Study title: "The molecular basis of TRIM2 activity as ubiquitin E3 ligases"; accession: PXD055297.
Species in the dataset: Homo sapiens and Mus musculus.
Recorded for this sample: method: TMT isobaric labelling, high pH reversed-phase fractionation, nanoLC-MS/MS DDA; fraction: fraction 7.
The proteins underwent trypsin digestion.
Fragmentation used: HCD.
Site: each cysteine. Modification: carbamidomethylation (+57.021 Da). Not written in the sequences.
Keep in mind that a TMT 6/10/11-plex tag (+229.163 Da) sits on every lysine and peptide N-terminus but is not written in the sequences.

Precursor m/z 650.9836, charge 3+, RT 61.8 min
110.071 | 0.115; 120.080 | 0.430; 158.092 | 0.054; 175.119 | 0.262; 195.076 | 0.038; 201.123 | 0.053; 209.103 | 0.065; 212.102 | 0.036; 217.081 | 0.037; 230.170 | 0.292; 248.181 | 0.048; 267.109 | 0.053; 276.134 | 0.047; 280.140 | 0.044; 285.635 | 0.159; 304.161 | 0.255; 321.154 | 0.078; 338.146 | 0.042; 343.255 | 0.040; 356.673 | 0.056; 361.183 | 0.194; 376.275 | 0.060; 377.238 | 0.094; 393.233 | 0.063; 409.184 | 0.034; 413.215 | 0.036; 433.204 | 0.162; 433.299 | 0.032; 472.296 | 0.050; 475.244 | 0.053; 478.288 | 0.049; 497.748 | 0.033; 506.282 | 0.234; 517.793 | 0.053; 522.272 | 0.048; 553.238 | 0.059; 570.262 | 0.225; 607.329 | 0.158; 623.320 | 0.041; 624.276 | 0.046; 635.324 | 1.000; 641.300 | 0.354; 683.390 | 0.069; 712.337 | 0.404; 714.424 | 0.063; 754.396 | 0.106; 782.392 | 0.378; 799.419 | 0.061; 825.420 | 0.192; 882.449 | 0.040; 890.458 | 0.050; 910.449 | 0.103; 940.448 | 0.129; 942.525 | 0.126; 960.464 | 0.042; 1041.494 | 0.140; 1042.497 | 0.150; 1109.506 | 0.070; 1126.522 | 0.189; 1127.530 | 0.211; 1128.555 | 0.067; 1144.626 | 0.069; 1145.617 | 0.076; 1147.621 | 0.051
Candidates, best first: {"FEEFQTDLAAHEER": "99%"}
PTMs: only the fixed ones
Elemental formula: C83[13C]4H128N21[15N]O29
Calculated mass: 1949.9322 Da
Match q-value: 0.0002
Order not shown by the fragments: none
Fragment assignments:
- immonium H, 110.071
- immonium F, 120.080
- y_1-NH3, 158.092
- y_1, 175.119
- int AH, 209.103
- int TD, 217.081
- whole tag, 230.170
- int HE, 267.109
- int FQ, 276.134
- int AAH, 280.140
- y_4 2+, 285.635
- y_2, 304.161
- y_5 2+, 321.154
- int AHE, 338.146
- y_6 2+, 356.673
- b_1, 377.238
- int AAHE, 409.184
- y_7 2+, 413.215
- y_3, 433.204
- a_2, 478.288
- b_2, 506.282
- y_4-NH3, 553.238
- y_4, 570.262
- a_3, 607.329
- y_5-NH3, 624.276
- b_3, 635.324
- y_5, 641.300
- y_6, 712.337
- a_4, 754.396
- b_4, 782.392
- y_7, 825.420
- a_5, 882.449
- b_5, 910.449
- y_8, 940.448
- y_9, 1041.494
- y_9 13C, 1042.497
- b_7-NH3, 1109.506
- b_7, 1126.522
- b_7 13C, 1127.530